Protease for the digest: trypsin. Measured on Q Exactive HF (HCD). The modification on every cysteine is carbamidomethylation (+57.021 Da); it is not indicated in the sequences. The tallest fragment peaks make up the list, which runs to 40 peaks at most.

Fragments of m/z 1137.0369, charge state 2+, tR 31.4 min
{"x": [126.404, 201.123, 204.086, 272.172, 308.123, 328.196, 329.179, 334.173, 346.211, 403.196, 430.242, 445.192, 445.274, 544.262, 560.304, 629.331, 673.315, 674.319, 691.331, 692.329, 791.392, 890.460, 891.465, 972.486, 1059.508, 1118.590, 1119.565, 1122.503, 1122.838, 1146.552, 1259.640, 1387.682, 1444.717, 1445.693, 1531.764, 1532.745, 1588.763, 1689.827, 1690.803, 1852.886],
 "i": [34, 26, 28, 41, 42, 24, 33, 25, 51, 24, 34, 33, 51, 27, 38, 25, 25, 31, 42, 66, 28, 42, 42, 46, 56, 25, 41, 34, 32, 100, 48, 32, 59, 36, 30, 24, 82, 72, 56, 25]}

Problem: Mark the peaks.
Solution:
272.172  y2
430.242  y4
629.331  y6
972.486  y10
1059.508  y11
1146.552  y12
1259.640  y13
1387.682  y15
1444.717  y16
1531.764  y17
1588.763  y18
1689.827  y19
1852.886  y20
308.123  b3
403.196  b4-H2O
201.123  SL internal

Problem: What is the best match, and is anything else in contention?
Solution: GYSLYTGSGGALSSGGTQAQSAPR (prob. 0.99)

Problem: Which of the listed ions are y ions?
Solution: y2, y4, y6, y10, y11, y12, y13, y15, y16, y17, y18, y19 and y20.